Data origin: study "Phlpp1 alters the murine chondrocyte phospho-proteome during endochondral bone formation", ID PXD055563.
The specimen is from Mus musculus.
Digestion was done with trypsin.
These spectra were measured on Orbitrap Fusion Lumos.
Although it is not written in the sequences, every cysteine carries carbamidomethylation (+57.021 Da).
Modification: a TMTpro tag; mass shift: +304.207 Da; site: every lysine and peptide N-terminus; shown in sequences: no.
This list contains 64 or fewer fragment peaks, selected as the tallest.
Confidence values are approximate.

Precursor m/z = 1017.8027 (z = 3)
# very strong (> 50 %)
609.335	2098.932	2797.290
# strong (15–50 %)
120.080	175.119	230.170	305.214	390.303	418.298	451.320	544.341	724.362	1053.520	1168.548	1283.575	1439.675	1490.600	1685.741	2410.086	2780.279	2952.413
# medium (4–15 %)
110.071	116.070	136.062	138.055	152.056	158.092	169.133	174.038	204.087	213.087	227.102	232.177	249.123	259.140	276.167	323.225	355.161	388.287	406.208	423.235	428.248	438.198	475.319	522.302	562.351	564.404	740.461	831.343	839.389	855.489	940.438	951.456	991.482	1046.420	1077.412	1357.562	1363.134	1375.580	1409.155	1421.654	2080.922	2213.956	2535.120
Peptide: LGS[+79.9663]PVDGLQDMDRDDLTDDSVFTR (prob. 99%)
Mods: phosphorylation on S3
Cleavages seen: 18 of 23
Order taken from the database: P4-V5, G7-D10, M11-D12
Peak assignments:
  120.080 immonium F
  158.092 y1-NH3
  175.119 y1
  249.123 int FT
  259.140 y2-NH3
  276.167 y2
  305.214 intact tag
  390.303 a1
  406.208 y3-NH3
  418.298 b1
  423.235 y3
  475.319 b2
  522.302 y4
  544.341 b3-H3PO4
  609.335 y5
  724.362 y6
  740.461 b5-H3PO4
  839.389 y7
  855.489 b6-H3PO4
  940.438 y8
  1053.520 y9
  1168.548 y10
  1283.575 y11
  1421.654 y12-H2O
  1439.675 y12
  1685.741 y14
  2080.922 y18-H2O
  2098.932 y18
  2213.956 y19
  2410.086 y21